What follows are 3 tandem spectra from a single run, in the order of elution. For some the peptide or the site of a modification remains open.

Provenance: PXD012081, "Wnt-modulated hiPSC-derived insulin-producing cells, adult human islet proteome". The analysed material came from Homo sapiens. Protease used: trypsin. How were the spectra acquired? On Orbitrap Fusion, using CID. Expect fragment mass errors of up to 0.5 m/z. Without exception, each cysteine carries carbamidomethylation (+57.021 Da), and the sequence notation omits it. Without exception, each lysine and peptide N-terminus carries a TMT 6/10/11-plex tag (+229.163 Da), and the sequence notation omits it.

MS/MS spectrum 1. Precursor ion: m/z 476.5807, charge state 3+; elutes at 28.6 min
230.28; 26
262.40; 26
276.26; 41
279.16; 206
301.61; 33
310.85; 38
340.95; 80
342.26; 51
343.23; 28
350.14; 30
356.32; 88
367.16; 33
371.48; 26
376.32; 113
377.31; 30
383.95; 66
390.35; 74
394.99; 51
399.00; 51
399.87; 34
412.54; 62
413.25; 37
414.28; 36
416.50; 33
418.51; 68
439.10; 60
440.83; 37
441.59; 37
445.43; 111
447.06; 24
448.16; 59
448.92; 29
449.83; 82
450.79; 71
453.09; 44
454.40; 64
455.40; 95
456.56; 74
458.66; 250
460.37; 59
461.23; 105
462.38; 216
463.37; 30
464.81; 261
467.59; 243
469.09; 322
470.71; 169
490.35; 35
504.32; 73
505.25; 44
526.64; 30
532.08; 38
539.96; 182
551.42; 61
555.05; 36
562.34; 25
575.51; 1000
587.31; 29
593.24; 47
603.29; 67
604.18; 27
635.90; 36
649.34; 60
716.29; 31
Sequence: not identified

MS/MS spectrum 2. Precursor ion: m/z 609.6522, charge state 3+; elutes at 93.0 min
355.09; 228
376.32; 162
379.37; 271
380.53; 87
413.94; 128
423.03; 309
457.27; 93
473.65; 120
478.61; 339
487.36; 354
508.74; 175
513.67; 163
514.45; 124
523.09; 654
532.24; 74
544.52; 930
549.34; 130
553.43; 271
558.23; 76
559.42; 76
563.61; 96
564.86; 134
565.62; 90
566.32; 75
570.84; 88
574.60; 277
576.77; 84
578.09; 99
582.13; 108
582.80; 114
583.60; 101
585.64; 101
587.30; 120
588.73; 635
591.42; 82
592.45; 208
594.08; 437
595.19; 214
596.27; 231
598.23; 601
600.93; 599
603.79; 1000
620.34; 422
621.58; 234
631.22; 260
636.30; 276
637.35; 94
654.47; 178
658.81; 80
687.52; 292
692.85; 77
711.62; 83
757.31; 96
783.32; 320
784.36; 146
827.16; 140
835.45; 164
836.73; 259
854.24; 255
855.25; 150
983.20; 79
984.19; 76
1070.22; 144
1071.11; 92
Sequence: NLYHSEAFSINFR, 90%
Peak assignments:
- y4, 549.34
- y5, 636.30
- y6, 783.32
- y7, 854.24
- y8, 983.20
- b2, 457.27
- b3, 620.34
- b4, 757.31
- b4(2+), 379.37
- b5(2+), 423.03
- b6(2+), 487.36
- b7(2+), 523.09
- b8(2+), 596.27
- b12(2+), 827.16
- y4-17, 532.24
- precursor-18(3+), 603.79
- y5 iso1, 637.35
- y6 iso1, 784.36
- y7 iso1, 855.25

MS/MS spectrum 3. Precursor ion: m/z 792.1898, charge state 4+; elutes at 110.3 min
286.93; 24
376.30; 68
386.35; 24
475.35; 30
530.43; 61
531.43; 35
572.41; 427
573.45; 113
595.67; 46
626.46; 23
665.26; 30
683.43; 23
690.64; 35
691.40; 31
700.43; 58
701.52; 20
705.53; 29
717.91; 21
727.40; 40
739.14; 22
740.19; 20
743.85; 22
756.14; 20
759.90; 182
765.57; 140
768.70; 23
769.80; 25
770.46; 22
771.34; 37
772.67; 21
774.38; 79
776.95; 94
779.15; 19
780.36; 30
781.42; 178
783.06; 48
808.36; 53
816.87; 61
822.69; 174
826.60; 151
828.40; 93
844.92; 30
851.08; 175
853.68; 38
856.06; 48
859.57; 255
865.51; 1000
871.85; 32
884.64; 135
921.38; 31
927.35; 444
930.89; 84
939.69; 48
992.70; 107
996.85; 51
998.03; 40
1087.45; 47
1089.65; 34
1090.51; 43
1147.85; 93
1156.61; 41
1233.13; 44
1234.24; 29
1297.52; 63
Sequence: none found